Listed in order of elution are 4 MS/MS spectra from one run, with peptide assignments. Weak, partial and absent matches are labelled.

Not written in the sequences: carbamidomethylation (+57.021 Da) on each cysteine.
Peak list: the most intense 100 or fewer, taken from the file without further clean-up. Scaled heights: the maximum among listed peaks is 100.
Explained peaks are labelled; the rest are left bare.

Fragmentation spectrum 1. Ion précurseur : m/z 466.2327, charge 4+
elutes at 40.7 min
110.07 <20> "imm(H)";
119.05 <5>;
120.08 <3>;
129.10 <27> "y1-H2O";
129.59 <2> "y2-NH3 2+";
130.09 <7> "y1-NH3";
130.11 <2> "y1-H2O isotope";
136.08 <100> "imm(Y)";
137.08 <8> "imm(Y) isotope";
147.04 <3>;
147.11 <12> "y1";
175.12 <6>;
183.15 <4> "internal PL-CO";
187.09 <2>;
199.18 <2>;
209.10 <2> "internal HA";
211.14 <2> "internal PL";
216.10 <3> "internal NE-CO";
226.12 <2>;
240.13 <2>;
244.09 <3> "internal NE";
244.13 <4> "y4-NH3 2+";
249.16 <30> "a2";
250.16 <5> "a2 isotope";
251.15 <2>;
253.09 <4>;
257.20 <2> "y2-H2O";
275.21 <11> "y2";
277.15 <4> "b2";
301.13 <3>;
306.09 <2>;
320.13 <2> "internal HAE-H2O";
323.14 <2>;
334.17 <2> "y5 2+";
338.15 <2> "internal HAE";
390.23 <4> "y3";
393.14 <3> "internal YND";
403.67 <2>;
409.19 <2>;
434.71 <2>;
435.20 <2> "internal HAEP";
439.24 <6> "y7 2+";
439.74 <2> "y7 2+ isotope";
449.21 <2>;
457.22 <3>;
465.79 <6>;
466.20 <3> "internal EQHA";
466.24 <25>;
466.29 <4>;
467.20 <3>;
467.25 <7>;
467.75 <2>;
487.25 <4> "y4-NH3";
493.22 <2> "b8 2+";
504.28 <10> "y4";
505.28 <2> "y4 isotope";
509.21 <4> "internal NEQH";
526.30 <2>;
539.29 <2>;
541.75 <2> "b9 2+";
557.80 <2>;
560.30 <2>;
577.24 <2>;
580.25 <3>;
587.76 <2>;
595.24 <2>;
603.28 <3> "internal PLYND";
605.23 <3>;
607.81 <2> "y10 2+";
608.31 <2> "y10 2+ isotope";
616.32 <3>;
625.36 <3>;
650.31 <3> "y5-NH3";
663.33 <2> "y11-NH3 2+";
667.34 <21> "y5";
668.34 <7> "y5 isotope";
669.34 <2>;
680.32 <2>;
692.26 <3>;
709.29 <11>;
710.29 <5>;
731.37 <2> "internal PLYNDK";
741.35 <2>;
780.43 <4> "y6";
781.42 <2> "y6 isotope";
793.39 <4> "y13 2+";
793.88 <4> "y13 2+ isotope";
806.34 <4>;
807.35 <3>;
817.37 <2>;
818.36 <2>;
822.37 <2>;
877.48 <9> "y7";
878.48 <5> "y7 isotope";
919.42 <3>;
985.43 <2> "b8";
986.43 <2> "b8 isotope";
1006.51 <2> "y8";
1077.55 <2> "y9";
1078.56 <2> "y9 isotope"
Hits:
1. YINEQHAEPLYNDKK | 99%
Backbone bonds with an ion: 11 of 14; Precursor neutral mass: 1860.902 Da; Residues the ladder does not order: Y1-I2, N3-Q5

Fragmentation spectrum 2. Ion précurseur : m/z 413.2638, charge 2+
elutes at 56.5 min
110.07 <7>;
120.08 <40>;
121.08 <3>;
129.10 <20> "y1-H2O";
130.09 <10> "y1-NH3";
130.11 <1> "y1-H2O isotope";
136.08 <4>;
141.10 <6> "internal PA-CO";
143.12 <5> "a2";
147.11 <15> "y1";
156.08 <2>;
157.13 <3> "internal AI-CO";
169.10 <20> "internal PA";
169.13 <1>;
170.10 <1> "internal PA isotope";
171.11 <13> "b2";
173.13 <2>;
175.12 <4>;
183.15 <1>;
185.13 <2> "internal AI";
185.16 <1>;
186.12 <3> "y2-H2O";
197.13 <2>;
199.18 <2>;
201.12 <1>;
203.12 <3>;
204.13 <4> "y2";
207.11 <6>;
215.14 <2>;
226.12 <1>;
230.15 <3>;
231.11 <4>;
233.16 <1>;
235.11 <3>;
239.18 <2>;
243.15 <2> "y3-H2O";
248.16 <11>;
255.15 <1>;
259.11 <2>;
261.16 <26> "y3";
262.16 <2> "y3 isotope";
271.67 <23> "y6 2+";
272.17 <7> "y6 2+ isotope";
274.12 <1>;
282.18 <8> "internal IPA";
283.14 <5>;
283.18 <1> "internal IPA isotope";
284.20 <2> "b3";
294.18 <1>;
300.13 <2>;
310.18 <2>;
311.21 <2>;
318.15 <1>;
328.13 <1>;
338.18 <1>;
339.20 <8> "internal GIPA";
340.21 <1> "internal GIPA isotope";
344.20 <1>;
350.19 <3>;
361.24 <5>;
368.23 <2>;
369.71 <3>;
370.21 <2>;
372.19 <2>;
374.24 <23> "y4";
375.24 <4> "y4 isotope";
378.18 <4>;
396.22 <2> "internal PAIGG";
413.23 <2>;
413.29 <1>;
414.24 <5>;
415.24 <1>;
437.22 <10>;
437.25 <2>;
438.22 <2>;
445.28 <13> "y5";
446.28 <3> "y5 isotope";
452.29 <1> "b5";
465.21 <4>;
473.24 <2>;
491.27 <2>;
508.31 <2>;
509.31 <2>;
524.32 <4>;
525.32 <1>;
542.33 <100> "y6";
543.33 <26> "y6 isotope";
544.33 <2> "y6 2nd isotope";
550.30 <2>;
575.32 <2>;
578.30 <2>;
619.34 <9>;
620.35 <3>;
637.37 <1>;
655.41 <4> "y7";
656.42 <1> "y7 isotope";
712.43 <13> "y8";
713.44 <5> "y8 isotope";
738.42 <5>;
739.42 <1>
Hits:
1. LGIPAIGGK | 99%
Backbone bonds with an ion: 8 of 8; Precursor neutral mass: 824.513 Da; Residues the ladder does not order: none

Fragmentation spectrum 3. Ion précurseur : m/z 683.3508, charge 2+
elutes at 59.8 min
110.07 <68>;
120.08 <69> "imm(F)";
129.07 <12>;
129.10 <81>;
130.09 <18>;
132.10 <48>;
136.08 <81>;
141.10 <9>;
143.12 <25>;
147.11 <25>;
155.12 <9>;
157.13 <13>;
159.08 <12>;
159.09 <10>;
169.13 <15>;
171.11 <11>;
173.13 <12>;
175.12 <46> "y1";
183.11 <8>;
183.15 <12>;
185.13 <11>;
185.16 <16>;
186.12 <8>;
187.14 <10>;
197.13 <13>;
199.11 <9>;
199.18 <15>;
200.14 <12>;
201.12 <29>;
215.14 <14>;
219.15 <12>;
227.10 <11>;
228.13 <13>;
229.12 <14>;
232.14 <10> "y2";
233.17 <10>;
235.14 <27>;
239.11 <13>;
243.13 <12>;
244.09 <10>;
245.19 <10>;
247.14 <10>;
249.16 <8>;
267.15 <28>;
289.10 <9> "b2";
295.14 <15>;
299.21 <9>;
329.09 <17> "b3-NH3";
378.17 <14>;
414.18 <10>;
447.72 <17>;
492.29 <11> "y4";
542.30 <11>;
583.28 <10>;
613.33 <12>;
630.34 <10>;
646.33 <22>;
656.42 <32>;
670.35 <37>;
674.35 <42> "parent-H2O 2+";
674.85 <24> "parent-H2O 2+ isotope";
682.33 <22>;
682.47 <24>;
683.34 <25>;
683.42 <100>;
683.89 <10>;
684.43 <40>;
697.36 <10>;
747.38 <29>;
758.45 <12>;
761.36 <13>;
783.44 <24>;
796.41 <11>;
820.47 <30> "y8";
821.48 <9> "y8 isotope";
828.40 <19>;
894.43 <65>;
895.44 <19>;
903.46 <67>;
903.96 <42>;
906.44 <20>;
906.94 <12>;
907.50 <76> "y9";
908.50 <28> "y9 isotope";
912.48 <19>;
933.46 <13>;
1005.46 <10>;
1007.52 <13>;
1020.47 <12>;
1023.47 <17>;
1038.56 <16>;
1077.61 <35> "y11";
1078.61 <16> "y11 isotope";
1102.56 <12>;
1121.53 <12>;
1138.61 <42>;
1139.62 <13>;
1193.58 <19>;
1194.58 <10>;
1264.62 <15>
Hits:
1. QCGISGGTIFLGR | 99%
Backbone bonds with an ion: 6 of 12; Precursor neutral mass: 1364.687 Da; Residues the ladder does not order: Q1-C2, G3-I4, G6-I9, F10-L11

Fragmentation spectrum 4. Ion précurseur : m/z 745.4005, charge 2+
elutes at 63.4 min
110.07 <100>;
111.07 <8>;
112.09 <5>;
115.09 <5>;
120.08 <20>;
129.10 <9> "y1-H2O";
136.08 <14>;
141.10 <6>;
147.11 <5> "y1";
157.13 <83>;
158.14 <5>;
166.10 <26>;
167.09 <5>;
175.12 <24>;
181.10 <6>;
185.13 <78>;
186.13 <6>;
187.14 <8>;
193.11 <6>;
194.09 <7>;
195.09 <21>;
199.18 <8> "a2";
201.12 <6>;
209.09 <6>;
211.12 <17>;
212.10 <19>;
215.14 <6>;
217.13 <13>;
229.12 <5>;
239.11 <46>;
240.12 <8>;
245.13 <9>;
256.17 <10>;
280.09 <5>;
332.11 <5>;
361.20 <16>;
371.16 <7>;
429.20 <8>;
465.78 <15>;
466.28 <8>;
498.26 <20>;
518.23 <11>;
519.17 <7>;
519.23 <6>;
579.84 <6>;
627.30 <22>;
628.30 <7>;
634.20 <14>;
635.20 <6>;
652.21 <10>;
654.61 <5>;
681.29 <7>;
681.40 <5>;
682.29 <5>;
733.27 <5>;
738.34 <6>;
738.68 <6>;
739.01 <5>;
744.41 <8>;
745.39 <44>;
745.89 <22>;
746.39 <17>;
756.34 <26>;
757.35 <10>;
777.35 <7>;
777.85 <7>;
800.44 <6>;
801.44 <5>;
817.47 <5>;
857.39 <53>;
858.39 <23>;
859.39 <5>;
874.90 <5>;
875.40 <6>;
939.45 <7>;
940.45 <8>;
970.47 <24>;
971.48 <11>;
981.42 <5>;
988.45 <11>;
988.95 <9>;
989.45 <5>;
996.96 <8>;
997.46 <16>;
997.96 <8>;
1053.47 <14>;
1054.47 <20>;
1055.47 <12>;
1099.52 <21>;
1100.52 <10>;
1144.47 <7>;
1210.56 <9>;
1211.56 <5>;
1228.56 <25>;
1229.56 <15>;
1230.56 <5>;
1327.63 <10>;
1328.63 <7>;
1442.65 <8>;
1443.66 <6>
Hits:
1. LLTETMANAVLEGK | 40%
Precursor neutral mass: 1488.786 Da

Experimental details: Enzymatic digestion was performed using trypsin. Instrument used: Orbitrap Exploris 480. Fragmentation used: HCD.